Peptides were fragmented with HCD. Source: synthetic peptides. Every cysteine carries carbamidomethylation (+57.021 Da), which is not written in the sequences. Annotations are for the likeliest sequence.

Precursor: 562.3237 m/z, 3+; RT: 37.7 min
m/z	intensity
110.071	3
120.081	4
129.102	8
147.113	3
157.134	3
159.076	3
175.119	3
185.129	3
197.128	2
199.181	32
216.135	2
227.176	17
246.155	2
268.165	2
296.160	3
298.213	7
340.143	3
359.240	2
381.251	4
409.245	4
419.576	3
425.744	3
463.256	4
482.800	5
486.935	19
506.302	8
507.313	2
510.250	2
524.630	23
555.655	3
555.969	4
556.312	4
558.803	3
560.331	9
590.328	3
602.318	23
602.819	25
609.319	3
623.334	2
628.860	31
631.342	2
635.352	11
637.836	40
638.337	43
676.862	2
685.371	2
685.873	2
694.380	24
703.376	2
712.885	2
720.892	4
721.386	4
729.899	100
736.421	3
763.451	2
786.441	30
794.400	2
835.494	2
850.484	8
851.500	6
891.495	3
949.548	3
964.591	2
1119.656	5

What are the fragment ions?
mz,ion
175.119,y(1)
246.155,y(2)
359.240,y(3)
635.352,y(5)
763.451,y(6)
850.484,y(7)
425.744,y(7)^2+
949.548,y(8)
1119.656,y(10)
560.331,y(10)^2+
628.860,y(11)^2+
694.380,y(12)^2+
463.256,y(12)^3+
729.899,y(13)^2+
486.935,y(13)^3+
786.441,y(14)^2+
524.630,y(14)^3+
227.176,b(2)
298.213,b(3)
623.334,b(6)
736.421,b(7)
835.494,b(8)
590.328,b(11)^2+
685.371,y(12)-18^2+
685.873,y(12)-17^2+
720.892,y(13)-18^2+
721.386,y(13)-17^2+
409.245,b(8)-18^2+
199.181,a(2)
157.134,LA-28 internal
185.129,LA internal
216.135,SK internal
340.143,AMH internal
110.071,immonium H
120.081,immonium F

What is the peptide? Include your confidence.
ILAMHGLVSKEFLAR (confidence 0.99)